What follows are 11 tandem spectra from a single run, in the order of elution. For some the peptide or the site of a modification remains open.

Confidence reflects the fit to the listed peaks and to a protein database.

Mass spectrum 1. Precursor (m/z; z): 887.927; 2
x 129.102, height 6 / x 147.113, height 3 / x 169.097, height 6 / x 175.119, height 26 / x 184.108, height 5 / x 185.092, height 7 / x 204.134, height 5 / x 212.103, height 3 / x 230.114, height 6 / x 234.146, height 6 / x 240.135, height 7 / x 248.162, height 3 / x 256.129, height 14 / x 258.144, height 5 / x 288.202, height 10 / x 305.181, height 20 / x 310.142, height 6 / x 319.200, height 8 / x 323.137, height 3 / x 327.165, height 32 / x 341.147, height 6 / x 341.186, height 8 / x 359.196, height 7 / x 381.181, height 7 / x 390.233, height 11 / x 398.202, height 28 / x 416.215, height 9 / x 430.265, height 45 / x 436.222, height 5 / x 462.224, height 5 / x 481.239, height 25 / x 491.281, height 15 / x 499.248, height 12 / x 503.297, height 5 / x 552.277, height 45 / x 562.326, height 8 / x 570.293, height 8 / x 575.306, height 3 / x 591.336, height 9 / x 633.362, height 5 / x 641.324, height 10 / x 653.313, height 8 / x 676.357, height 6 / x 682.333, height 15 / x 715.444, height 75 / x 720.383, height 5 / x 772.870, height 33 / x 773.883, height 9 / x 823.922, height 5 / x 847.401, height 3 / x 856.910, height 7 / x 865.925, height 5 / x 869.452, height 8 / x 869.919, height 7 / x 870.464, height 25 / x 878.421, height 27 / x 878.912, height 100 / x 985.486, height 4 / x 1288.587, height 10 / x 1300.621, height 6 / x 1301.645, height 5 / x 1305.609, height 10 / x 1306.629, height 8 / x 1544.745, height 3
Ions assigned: 878.91 prec-NH3++, 772.87 y13++, 327.17 b3, 398.20 b4, 878.42 prec-H2O++, 175.12 y1, 1288.59 y10-NH3, 1305.61 y10, 591.34 y4, 653.31 y10++, 240.14 internal PAA, 381.18 b4-NH3, 230.11 b2, 310.14 b3-NH3, 720.38 y5, 212.10 b2-H2O, 1544.75 y13
Best candidate: QTPAAPETEEEPYRR with an M+1 precursor
Reliability: near certain
Close rivals: none close
Share of listed intensity explained: 38%

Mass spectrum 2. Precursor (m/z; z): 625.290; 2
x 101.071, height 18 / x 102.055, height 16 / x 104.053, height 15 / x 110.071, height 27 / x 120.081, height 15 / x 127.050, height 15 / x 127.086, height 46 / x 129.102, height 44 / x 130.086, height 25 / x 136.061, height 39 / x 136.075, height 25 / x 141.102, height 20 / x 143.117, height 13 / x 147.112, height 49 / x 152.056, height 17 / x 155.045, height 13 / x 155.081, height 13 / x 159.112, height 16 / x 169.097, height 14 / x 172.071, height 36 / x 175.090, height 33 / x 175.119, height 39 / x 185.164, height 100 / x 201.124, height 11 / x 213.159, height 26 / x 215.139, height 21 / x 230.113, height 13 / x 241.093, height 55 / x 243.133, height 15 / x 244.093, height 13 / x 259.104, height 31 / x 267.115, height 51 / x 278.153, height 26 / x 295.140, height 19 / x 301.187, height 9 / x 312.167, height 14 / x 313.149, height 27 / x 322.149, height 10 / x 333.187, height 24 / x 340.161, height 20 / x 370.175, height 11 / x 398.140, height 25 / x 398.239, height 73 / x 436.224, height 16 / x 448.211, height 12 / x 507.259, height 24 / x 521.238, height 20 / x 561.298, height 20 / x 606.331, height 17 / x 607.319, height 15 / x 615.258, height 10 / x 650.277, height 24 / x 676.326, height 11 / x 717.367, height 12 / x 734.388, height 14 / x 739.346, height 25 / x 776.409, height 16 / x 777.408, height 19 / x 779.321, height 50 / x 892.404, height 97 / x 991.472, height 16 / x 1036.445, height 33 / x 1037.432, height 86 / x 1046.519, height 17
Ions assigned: 892.40 y7, 241.09 b3-H2O, 779.32 y6, 147.11 y1, 129.10 y1-H2O, 172.07 b2, 259.10 b3, 278.15 y2, 130.09 y1-NH3, 650.28 y5, 340.16 b4-H2O, 521.24 y4, 102.06 immonium E, 991.47 y8, 104.05 immonium M, 155.05 b2-NH3
Best candidate: GNSVIEENEMK
Reliability: near certain
Close rivals: none close
Share of listed intensity explained: 32%

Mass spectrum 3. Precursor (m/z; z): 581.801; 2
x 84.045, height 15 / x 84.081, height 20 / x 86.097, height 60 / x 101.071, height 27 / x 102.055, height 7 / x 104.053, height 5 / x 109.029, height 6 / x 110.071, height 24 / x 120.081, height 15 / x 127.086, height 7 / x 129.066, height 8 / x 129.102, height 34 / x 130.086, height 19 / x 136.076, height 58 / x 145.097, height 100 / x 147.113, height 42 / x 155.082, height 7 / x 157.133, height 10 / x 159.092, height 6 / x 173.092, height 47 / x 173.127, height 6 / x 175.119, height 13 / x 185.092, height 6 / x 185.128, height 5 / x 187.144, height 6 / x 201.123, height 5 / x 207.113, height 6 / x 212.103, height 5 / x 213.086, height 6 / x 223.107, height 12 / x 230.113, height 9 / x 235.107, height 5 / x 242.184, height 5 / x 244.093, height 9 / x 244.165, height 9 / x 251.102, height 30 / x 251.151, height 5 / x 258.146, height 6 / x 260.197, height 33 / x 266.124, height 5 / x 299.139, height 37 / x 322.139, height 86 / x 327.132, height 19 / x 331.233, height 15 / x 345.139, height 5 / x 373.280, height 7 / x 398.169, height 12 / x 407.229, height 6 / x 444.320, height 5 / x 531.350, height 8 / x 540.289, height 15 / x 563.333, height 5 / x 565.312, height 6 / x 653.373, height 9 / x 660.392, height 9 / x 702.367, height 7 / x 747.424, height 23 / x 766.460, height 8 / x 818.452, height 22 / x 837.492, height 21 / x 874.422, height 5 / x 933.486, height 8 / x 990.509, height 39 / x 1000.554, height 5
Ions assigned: 145.10 a2, 86.10 immonium L/I, 173.09 b2, 147.11 y1, 990.51 y10, 129.10 y1-H2O, 260.20 y2, 101.07 internal AG-CO, 747.42 y7, 84.08 immonium K-NH3, 130.09 y1-NH3, 327.13 b4-H2O, 84.05 immonium E-H2O, 398.17 b5-H2O, 157.13 internal AL-CO, 244.09 internal AGD, 230.11 b3, 660.39 y6, 531.35 y5, 129.07 internal AG, 933.49 y9, 102.06 immonium E, 373.28 y3, 155.08 b2-H2O, 345.14 b4, 185.13 internal AL, 242.18 y2-H2O, 212.10 b3-H2O, 444.32 y4
Best candidate: TAGDASESALLK
Reliability: near certain
Close rivals: none close
Share of listed intensity explained: 55%

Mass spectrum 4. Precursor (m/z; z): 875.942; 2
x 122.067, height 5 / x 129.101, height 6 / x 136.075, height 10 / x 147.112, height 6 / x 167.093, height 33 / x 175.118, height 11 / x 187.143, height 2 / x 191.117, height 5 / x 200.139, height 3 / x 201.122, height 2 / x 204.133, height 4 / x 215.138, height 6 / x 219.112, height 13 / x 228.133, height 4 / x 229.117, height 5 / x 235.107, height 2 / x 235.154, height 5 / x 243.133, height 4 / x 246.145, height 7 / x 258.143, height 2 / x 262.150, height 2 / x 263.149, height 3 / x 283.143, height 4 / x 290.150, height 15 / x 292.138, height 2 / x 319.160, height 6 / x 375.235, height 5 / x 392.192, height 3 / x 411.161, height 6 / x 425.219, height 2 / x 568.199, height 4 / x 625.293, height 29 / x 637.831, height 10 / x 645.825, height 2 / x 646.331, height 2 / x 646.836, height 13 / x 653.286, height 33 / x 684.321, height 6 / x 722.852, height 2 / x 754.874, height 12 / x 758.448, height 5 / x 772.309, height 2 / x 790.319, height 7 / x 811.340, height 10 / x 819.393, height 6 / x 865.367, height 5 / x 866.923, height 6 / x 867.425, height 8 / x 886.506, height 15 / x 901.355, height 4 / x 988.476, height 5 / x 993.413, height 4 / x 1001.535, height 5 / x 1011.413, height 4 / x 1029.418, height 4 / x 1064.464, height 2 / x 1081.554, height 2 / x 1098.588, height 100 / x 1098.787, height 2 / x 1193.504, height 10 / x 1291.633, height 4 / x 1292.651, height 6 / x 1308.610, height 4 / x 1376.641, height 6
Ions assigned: 1098.59 y10, 653.29 b5, 625.29 a5, 886.51 y8, 646.84 y11++, 754.87 y13++, 175.12 y1, 637.83 y11-H2O++, 867.43 prec-NH3++, 866.92 prec-H2O++, 215.14 a2, 819.39 y14++, 411.16 internal SEH[+57.0215], 1376.64 b12, 375.24 y3, 1001.54 y9, 865.37 b7, 758.45 y7, 243.13 b2, 201.12 internal LS, 1081.55 y10-NH3, 1064.46 b9, 292.14 internal H[+57.0215]P, 262.15 y2
Best candidate: LESEH[+57.0215]PDQAQAILSR
Reliability: likely
Close rivals: none close

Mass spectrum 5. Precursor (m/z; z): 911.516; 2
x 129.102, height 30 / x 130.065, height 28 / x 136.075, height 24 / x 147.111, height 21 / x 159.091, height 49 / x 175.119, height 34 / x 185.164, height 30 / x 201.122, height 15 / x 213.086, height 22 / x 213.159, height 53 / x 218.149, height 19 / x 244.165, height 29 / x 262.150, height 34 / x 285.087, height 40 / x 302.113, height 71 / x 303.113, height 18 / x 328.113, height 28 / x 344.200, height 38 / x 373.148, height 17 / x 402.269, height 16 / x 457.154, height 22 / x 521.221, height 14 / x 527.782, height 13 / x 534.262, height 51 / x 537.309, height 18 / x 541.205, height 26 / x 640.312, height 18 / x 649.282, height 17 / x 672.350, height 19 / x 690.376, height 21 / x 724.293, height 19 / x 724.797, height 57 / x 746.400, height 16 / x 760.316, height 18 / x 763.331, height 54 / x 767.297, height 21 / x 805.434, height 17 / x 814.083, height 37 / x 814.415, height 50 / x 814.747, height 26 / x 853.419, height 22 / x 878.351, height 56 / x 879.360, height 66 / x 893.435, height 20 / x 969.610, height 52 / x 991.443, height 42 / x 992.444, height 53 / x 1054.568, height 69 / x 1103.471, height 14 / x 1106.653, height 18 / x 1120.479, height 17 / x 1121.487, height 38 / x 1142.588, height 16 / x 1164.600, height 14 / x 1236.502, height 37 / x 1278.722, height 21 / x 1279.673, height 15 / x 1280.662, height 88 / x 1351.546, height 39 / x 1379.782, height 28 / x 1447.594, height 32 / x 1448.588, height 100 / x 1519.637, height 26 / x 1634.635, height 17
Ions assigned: 213.16 b2, 969.61 y9, 344.20 b3, 185.16 a2, 129.10 y1-H2O, 1379.78 y13, 853.42 b8, 1278.72 y12, 147.11 y1, 690.38 y13++, 218.15 y2, 1106.65 y10, 805.43 y15++, 402.27 y4, 746.40 b14++, 201.12 y2-NH3, 1164.60 b11
Best candidate: VIMVTGDHPITAK[+57.0215]AIAK
Reliability: likely
Close rivals: none close

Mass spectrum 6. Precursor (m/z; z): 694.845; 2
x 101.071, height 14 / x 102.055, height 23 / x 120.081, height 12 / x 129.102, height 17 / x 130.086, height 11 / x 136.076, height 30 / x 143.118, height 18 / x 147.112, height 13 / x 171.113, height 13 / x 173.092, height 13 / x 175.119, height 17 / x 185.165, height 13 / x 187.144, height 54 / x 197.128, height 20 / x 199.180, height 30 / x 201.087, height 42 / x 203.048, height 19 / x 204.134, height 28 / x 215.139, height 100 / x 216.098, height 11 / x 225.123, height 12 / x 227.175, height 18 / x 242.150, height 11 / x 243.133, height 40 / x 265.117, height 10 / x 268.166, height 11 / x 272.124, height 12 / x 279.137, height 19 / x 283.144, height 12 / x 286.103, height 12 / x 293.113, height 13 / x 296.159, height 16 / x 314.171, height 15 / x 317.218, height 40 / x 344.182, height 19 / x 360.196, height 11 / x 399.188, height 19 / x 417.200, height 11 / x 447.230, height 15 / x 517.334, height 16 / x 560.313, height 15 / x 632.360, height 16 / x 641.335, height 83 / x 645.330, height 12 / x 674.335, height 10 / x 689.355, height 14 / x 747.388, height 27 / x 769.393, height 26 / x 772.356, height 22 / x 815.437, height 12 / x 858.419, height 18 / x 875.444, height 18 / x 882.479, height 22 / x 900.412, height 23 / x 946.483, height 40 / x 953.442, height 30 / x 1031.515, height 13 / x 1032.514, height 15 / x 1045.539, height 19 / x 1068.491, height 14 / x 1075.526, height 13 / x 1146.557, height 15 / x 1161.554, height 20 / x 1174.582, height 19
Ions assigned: none
Best candidate: unassigned

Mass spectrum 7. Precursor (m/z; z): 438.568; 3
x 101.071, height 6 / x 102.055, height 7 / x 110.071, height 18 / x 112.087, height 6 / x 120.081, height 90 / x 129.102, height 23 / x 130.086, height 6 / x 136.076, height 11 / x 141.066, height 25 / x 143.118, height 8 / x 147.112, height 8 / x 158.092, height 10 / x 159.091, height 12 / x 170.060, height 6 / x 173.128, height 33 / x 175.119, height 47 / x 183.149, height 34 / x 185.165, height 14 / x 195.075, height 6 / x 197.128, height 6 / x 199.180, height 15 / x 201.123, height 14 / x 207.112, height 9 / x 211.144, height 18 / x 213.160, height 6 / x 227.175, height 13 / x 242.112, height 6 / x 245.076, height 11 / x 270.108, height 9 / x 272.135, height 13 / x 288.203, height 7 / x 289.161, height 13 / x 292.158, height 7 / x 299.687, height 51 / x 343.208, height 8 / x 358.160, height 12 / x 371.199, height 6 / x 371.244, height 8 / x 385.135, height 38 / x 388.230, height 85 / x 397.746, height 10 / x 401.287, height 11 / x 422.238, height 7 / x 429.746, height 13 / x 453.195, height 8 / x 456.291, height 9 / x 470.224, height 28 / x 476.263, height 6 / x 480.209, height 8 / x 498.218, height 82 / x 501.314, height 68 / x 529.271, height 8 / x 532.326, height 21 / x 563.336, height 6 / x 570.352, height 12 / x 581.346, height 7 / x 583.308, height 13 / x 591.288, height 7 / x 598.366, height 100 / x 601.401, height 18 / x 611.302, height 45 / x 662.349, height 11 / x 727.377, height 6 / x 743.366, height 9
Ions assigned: 175.12 y1, 470.22 b5, 583.31 b6, 158.09 y1-NH3, 456.29 y4, 343.21 y3, 102.06 immonium E, 112.09 immonium R-NH3
Best candidate: SPSPTLGESLAPR with an M+2 precursor
Reliability: toss-up
Close rivals: none close

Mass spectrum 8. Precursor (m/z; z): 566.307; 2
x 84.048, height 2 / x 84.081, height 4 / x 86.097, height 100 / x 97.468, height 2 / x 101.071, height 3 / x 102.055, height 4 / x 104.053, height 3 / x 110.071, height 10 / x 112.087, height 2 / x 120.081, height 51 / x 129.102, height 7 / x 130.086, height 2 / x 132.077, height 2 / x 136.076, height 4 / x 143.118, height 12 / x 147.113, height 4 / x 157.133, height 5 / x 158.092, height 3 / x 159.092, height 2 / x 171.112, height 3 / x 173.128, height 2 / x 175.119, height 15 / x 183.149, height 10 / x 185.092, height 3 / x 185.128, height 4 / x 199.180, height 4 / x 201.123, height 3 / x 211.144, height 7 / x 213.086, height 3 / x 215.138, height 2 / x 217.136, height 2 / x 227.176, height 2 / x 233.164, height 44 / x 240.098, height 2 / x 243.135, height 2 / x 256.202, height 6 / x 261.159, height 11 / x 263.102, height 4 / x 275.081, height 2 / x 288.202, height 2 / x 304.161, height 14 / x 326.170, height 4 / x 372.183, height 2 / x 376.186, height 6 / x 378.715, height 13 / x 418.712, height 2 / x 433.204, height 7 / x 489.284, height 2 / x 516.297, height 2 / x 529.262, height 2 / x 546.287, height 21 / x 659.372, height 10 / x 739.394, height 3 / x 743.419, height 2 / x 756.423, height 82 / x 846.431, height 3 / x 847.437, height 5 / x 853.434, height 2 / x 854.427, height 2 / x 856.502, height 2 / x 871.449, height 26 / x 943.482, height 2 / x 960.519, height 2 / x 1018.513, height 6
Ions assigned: 86.10 immonium L/I, 756.42 y6, 120.08 immonium F, 233.16 a2, 871.45 y7, 546.29 y4, 175.12 y1, 304.16 y2, 378.72 y6++, 261.16 b2, 183.15 internal PI-CO, 659.37 y5, 211.14 internal PI, 433.20 y3, 1018.51 y8, 376.19 b3, 199.18 internal II-CO, 102.06 immonium E, 326.17 internal DPI, 263.10 internal FD, 213.09 internal DP, 739.39 y6-NH3, 185.09 internal DP-CO, 158.09 y1-NH3, 215.14 internal IE-CO, 227.18 internal II, 243.14 internal IE, 854.43 y7-NH3, 853.43 y7-H2O, 529.26 y4-NH3, 112.09 immonium R-NH3
Best candidate: LFDPIIEER
Reliability: near certain
Close rivals: none close
Share of listed intensity explained: 81%

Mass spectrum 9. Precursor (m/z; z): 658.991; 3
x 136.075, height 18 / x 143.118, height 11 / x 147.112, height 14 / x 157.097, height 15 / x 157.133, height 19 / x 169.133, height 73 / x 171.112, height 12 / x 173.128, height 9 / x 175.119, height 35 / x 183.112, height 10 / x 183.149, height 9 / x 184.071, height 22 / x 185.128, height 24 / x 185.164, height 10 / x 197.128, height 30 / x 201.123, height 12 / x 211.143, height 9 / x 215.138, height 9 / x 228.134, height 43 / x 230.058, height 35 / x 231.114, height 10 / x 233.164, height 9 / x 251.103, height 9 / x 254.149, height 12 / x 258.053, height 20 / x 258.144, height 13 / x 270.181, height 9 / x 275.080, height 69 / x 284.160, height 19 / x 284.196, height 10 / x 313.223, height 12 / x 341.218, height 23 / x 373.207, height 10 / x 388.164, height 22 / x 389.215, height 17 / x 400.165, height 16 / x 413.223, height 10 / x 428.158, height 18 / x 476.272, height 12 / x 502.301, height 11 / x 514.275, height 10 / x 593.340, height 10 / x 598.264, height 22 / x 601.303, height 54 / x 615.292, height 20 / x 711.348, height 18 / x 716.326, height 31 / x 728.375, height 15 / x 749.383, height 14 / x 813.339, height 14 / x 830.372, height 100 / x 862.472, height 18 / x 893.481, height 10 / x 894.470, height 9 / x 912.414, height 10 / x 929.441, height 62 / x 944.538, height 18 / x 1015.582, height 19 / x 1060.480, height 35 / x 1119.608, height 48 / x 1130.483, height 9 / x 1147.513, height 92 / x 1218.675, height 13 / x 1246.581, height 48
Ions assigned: 830.37 y7, 1147.51 y10, 275.08 b2, 929.44 y8, 601.30 y5, 1246.58 y11, 228.13 internal NL, 1060.48 y9, 175.12 y1, 716.33 y6, 185.13 internal AI, 341.22 internal LGVA, 598.26 b6-NH3, 388.16 b3, 615.29 b6, 258.05 b2-NH3, 157.13 internal AI-CO, 711.35 b7-NH3, 428.16 b4-NH3, 157.10 internal GV, 728.38 b7, 813.34 y7-NH3, 171.11 internal LG, 143.12 internal LG-CO, 413.22 y3, 284.20 internal VAI, 231.11 internal MV, 514.28 y4, 912.41 y8-NH3, 1130.48 y10-NH3, 270.18 internal LGV
Best candidate: C[+57.0215]NLGVAIVSMVNN[+0.9840]STTHR with an M+1 precursor
Reliability: very likely
Close rivals: none close
Share of listed intensity explained: 61%

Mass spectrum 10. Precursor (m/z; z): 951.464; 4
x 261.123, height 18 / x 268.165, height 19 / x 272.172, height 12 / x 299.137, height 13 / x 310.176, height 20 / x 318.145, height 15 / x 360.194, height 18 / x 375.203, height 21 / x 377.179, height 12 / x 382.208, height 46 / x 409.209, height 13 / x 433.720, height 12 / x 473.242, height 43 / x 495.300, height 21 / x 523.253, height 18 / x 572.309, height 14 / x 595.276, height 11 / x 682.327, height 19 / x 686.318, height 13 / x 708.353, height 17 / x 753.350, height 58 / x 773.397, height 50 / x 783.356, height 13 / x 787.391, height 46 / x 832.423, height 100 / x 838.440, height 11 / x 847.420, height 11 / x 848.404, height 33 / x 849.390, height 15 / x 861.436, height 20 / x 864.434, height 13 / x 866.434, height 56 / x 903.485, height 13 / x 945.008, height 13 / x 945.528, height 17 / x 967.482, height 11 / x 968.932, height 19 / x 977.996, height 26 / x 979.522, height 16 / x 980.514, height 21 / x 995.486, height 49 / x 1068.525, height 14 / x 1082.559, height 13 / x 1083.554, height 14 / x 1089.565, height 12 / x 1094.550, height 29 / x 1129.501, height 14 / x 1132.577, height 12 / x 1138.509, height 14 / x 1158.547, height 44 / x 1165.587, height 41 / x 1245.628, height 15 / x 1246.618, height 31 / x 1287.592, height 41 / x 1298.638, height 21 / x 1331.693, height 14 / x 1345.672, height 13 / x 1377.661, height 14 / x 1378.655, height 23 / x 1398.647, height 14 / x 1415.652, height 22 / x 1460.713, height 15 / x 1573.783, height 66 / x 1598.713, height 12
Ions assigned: none
Best candidate: no confident match

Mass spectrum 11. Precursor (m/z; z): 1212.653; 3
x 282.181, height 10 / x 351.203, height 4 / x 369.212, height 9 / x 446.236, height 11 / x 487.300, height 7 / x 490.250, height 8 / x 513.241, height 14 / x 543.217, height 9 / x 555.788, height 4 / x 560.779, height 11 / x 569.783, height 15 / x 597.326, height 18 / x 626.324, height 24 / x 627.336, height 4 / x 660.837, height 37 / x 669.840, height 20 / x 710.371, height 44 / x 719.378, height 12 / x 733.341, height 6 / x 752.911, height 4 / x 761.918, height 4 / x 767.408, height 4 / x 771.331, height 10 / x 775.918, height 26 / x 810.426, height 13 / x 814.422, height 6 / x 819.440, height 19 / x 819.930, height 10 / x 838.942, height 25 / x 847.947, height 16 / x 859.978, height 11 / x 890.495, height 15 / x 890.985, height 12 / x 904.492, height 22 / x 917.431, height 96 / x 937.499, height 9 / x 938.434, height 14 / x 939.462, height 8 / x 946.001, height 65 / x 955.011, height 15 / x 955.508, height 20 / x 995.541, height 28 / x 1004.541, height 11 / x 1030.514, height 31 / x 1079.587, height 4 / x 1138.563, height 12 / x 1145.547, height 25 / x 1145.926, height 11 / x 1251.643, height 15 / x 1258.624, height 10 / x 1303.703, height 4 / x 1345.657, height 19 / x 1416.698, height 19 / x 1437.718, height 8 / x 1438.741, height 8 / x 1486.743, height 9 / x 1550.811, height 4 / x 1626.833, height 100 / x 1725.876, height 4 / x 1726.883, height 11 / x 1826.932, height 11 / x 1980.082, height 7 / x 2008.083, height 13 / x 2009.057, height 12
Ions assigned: 1626.83 y15, 917.43 y8, 946.00 b18-H2O++, 710.37 b13-H2O++, 660.84 b12-H2O++, 1030.51 y9, 995.54 b19-H2O++, 775.92 b14++, 838.94 b16-H2O++, 1145.55 y10, 626.32 b11++, 904.49 b17++, 955.51 b18++ M+1, 669.84 b12++, 1416.70 y13, 819.44 b15++, 1345.66 y12, 597.33 internal PIASID, 847.95 b16++, 955.01 b18++, 1251.64 b11, 569.78 b10++, 938.43 b8, 513.24 b9++, 2008.08 b19, 810.43 b15-H2O++, 719.38 b13++, 1138.56 b10, 560.78 b10-H2O++, 1726.88 y16 M+1, 1826.93 y17, 1004.54 b19++, 282.18 internal PIA, 1258.62 y11, 543.22 internal PSGWD, 369.21 internal PIAS, 490.25 y4, 1980.08 a19, 733.34 y6, 1725.88 y16, 767.41 b14-NH3++, 1550.81 b14
Best candidate: GDVREPFHSILSVLSGLTVPIASIDIPSGWDVEK with an M+2 precursor
Reliability: near certain
Close rivals: none close
Share of listed intensity explained: 84%

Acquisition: The sample derives from Mus musculus. Conditions of this sample: genotype: wild type. The proteins underwent trypsin digestion. Acquired on Q Exactive Plus with HCD.